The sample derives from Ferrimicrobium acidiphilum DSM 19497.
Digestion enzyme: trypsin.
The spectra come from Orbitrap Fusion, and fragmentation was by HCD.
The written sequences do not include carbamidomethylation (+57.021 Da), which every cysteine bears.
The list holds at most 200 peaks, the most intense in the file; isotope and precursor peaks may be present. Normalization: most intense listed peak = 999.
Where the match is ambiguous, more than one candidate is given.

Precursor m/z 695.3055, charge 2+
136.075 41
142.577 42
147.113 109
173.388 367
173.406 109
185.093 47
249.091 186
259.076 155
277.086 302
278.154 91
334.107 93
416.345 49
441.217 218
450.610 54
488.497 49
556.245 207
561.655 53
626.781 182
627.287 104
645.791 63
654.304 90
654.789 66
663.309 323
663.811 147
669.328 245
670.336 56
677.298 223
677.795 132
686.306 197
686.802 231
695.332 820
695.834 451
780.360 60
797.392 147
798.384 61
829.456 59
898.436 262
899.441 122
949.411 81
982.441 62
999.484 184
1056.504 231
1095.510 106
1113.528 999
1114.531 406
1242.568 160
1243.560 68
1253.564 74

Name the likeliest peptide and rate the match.
M(+15.99)EGGTTQLDYMK (99%)

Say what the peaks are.
| m/z | ion |
|---|---|
| 136.08 | Imm-Y |
| 147.11 | y1 |
| 249.09 | a2 |
| 259.08 | b2-H2O |
| 277.09 | b2 |
| 278.15 | y2 |
| 334.11 | b3 |
| 441.22 | y3 |
| 556.25 | y4 |
| 663.31 | p-CH4SO++ |
| 663.81 | p-CH4SO++ 13C |
| 669.33 | y5 |
| 670.34 | y5 13C |
| 686.31 | p-H2O++ |
| 686.80 | p-H2O++ 13C |
| 780.36 | y6-NH3 |
| 797.39 | y6 |
| 898.44 | y7 |
| 899.44 | y7 13C |
| 999.48 | y8 |
| 1056.50 | y9 |
| 1095.51 | y10-H2O |
| 1113.53 | y10 |
| 1114.53 | y10 13C |
| 1242.57 | y11 |